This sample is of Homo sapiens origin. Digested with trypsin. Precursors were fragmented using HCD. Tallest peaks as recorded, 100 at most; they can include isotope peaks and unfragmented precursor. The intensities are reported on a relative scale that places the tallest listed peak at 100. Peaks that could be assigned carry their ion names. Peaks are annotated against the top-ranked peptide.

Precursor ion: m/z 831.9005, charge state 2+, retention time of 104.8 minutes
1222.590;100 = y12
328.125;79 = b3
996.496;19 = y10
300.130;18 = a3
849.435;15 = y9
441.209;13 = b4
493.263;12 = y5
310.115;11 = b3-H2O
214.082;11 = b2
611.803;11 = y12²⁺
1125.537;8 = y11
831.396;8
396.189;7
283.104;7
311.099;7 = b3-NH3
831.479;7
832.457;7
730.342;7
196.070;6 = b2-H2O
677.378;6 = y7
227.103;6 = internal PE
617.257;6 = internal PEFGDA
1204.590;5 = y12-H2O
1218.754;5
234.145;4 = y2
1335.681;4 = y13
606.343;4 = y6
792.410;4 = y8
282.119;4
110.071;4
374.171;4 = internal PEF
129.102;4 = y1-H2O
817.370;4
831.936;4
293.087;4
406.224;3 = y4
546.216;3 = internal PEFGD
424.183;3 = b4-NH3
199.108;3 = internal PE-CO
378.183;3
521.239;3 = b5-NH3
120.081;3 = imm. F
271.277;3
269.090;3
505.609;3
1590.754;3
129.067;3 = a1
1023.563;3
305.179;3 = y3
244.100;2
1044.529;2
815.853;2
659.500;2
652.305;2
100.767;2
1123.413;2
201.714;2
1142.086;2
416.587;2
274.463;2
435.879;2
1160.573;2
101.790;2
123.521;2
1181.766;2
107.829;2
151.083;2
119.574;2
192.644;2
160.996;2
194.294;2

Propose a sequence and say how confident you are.
(ac)-NGNLPEFGDAISTASK
Posterior probability: 99%

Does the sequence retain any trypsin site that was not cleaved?
No, none.

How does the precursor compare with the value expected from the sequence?
The calculated value is m/z 831.9021, and the resulting error is -1.9 ppm.

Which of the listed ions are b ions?
b2, b3 and b4.

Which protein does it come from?
Talin-1 (TLN1, Q9Y490), residues 1416 to 1431.